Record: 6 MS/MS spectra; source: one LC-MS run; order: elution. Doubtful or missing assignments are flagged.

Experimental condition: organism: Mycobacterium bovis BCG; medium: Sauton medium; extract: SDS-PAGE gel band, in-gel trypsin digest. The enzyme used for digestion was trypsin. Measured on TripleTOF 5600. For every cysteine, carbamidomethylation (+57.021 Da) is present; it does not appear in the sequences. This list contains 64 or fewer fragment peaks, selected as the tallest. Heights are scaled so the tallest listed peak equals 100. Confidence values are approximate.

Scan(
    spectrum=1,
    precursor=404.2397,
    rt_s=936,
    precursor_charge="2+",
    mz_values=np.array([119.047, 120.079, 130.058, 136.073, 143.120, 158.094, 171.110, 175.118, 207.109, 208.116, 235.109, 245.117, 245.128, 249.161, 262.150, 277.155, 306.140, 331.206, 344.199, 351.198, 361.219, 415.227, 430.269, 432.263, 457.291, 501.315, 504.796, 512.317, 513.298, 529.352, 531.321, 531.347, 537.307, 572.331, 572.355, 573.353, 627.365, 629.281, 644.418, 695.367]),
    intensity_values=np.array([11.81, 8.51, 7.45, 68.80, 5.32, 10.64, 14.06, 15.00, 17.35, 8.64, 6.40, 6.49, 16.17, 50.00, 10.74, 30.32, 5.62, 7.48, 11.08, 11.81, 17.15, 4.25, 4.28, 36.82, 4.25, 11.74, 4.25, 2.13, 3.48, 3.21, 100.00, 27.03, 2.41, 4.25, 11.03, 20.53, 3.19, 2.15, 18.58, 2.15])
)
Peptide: YLVAVSR (confident, 99%)
Annotation: Imm-Y 136.07; int. VA-28 143.12; y1-17 158.09; int. VA 171.11; y1 175.12; y4-17^2 208.12; y2-17 245.13; a2 249.16; y2 262.15; b2 277.16; y3-17 344.20; y3 361.22; y4-17 415.23; y4 432.26; y5-18 513.30; y5 531.32; y6-17 627.37; y6 644.42

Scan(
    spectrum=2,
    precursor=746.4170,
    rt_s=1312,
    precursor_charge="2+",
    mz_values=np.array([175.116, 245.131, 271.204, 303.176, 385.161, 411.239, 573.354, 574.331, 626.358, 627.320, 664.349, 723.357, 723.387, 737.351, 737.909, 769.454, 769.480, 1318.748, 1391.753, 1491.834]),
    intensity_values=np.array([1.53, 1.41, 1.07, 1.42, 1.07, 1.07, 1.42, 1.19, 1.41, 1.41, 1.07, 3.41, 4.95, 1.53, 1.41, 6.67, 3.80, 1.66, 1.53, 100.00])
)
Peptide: (pyro)-QVAGLRDPVGEVLR (tentative, 60%)
Annotation: y1 175.12; y5 573.35; b7 723.39; p-17^2 737.91; y7 769.45; p 1491.83

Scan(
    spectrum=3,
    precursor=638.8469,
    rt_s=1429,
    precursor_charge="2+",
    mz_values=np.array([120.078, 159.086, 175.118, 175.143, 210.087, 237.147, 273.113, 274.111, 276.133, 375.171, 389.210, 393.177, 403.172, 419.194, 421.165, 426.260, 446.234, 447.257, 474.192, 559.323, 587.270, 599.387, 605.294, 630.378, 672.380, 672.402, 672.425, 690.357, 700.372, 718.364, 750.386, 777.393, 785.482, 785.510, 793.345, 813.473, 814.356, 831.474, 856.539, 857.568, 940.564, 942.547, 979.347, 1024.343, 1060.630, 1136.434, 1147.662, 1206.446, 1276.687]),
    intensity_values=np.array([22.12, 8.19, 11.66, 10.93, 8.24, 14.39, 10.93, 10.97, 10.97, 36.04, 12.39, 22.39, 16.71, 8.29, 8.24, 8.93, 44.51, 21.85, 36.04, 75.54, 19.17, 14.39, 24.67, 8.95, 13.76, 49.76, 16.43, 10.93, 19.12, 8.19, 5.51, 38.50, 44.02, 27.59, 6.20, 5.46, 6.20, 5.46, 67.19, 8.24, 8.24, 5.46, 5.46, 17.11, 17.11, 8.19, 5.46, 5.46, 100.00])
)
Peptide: ESGFALIIGVDR (confident, 99%)
Annotation: Imm-F 120.08; y1 175.12; y2-17 273.11; b3 274.11; int. GFA 276.13; y3 389.21; a4 393.18; b4-18 403.17; b4 421.17; y4 446.23; b5-18 474.19; y5 559.32; b6-18 587.27; b6 605.29; y6 672.40; b7-18 700.37; b7 718.36; y7 785.48; b8-18 813.47; b8 831.47; y8 856.54; y10 1060.63; y11 1147.66; p 1276.69

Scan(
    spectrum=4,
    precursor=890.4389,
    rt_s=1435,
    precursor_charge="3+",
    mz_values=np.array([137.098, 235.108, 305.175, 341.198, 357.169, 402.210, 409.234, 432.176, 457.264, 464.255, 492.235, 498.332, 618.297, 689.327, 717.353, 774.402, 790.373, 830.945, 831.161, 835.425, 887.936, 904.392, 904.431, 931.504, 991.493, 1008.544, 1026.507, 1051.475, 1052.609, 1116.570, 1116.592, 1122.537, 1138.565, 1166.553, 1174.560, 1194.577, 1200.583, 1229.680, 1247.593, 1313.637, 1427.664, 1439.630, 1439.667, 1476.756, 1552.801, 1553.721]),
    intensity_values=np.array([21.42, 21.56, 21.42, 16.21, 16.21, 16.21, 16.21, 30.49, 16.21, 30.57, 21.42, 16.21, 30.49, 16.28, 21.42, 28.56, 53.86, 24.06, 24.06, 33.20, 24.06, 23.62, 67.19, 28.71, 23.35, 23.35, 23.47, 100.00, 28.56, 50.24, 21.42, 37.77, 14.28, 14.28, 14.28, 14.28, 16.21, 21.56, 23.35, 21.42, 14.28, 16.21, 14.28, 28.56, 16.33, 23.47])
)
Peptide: LYSGAPQTLDPVYAAAFNTAADDAAR (fairly confident, 90%)
Annotation: int. YA 235.11; a5 464.26; b5 492.24; y6 618.30; y7 689.33; b7 717.35; y8 790.37; y9 904.43; b9 931.50; y10 1051.48; y22-17^2 1116.57; y11 1122.54; y13-17 1247.59; y14 1427.66; b14 1476.76

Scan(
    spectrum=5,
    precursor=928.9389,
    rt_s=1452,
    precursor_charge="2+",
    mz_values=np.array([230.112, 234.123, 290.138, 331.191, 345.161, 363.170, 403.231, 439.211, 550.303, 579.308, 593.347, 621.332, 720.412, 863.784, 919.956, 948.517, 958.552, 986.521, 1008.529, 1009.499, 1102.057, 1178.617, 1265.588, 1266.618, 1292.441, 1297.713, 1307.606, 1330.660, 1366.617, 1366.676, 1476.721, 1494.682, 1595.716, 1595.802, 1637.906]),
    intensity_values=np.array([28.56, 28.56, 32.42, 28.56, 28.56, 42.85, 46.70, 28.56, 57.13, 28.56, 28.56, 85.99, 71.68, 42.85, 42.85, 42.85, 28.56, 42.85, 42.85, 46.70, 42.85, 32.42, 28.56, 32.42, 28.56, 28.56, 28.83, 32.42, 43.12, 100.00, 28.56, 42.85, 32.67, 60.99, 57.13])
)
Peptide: NFTQTSDDEVVAFLDR (confident, 99%)
Annotation: int. TQ 230.11; a2 234.12; y2 290.14; b3-18 345.16; b3 363.17; y3 403.23; y4 550.30; y5 621.33; y6 720.41; p-18^2 919.96; y8 948.52; y11 1265.59; b12 1307.61; y12 1366.68; y13-18 1476.72; y13 1494.68; y14 1595.72

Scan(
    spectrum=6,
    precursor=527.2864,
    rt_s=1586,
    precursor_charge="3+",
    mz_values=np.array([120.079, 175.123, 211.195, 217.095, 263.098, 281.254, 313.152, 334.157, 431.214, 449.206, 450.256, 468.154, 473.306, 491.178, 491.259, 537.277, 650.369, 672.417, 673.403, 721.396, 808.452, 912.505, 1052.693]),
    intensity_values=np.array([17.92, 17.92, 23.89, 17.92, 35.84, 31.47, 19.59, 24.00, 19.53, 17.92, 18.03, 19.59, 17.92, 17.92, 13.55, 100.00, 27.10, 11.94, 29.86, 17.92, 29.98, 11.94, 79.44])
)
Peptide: FDVSLPLSAISGFAR (confident, 99%)
Annotation: Imm-F 120.08; y1 175.12; b2 263.10; b4 449.21; y4 450.26; y5 537.28; y6 650.37; y7 721.40; y8 808.45; b9-18 912.51